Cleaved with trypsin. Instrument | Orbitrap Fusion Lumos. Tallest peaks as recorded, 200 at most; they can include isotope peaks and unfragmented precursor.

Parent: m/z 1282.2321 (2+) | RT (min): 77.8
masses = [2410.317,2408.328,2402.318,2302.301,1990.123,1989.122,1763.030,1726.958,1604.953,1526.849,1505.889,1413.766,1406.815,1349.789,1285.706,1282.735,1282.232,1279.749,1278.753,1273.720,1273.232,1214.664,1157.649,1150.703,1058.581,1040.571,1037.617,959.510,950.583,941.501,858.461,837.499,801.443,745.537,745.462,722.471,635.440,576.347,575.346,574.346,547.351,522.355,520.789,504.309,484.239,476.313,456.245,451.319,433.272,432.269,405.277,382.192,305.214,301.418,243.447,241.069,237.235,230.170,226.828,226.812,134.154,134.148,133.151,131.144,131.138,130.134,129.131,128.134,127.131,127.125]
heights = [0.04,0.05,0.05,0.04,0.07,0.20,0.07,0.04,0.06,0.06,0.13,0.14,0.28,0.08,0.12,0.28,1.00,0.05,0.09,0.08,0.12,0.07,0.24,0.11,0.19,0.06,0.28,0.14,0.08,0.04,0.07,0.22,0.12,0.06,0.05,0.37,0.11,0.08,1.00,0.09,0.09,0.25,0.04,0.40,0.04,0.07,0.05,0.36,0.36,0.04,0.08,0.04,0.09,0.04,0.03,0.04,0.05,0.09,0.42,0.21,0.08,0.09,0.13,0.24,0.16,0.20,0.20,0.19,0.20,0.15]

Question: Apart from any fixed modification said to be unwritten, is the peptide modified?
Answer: Yes, the following: a TMTpro tag on the N-terminus and a TMTpro tag on K20.

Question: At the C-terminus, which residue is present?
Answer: Lysine, K.

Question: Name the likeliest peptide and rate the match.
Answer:
  [TMTpro]-QAAPEGTVVGAQISIDSLAK[TMTpro], firm

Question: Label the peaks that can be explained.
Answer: b3 (575.346); p(2+) (1282.232); b2 (504.309); y4 (722.471); b1 (433.272); y1 (451.319); y7 (1037.617); y11 (1406.815); p(2+)+i (1282.735); y2 (522.355); b9 (1157.649); tag reporter (131.144); y5 (837.499); tag reporter (130.134); tag reporter (127.131); tag reporter (129.131); y17 (1989.122); tag reporter (128.134); b8 (1058.581); tag reporter (131.138); tag reporter (127.125); b7 (959.510); b12 (1413.766); y12 (1505.889); tag reporter (133.151); p-H2O(2+) (1273.232); b11 (1285.706); b5 (801.443); y8 (1150.703); y3 (635.440); tag reporter (134.148); y9 (1278.753); whole tag (305.214); a3 (547.351); a1 (405.277); b3+i (576.347); y10 (1349.789); y6 (950.583); tag reporter (134.154); b6 (858.461); b10 (1214.664); y15 (1763.030); y17+i (1990.123); a2 (476.313); b8-H2O (1040.571); b13 (1526.849); y13 (1604.953); y9+i (1279.749); b7-H2O (941.501); int. PEGTV (484.239); b15 (1726.958)

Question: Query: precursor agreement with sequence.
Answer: Computed m/z 1282.2330, giving -0.7 ppm error.